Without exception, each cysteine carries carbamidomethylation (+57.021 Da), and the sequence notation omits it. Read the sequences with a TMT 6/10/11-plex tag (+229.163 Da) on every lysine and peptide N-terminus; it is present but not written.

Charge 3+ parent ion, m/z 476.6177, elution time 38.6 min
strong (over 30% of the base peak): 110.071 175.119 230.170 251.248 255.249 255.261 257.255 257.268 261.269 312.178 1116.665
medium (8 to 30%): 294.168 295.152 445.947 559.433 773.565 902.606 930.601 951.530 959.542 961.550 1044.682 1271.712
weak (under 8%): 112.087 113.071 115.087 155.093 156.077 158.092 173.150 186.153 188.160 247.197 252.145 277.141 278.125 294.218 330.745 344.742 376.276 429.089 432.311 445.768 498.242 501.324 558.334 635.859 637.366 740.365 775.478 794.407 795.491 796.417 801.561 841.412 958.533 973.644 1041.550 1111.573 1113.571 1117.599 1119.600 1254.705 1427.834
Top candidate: KTLEADHR
Assignment confidence: 0.99
Modified residues: only the fixed ones
Mass error: +1.0 ppm
Explained intensity: 42%
Bonds covered: 7 of 7
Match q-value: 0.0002
Neutral mass: 1426.831 Da
Ion assignments:
- y2, 312.178
- b6, 1116.665
- y1, 175.119
- imm(H), 110.071
- whole tag, 230.170
- b4, 930.601
- a3, 773.565
- y2-NH3, 295.152
- a1, 559.433
- a4, 902.606
- y2-H2O, 294.168
- p, 1427.834
- y1-NH3, 158.092
- b2++, 344.742
- b3, 801.561
- y7, 841.412
- b5++, 501.324
- y4, 498.242
- b1++, 294.218
- imm(R-NH3), 112.087
- y6, 740.365

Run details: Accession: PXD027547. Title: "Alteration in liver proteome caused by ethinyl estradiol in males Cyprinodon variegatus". The sample comes from Cyprinodon variegatus. Experimental condition: run type: fraction series; material: liver; sex: male; TMT mix: 5 ethinyl estradiol 100 ng/L pools and 5 solvent control (DMSO) pools; time: 7 days exposure. Protein digestion was performed with trypsin. Measurements were performed with LTQ Orbitrap Elite as the instrument.